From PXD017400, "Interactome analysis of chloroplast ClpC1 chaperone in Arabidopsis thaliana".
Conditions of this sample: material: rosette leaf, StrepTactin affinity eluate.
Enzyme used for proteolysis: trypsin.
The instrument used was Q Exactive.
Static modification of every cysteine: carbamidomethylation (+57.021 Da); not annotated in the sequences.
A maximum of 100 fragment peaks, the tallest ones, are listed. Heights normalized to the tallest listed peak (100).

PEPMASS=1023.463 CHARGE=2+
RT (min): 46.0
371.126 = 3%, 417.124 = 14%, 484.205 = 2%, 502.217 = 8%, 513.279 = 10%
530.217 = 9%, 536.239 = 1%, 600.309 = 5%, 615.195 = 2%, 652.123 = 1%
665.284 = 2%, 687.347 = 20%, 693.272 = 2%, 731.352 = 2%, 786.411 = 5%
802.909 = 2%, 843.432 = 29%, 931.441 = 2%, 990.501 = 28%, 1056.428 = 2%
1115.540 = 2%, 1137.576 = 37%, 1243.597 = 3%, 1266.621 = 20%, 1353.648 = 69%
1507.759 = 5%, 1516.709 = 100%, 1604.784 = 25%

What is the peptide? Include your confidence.
N[+0.9840]ADDIYSEFFGVSSPSGPR (prob. 95%)

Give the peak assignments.
mz,ion
1516.709,y14
1353.648,y13
1137.576,y11
843.432,y9
990.501,y10
1266.621,y12
687.347,y7
417.124,b4
513.279,y5
530.217,b5
502.217,a5
600.309,y6
786.411,y8
693.272,b6
1056.428,b9
665.284,a6

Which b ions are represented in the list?
b4, b5, b6 and b9.

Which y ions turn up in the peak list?
y5, y6, y7, y8, y9, y10, y11, y12, y13 and y14.

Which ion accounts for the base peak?
The peak at m/z 1516.709 comes from y14, that is, the last 14 residues (YSEFFGVSSPSGPR), charge 1+.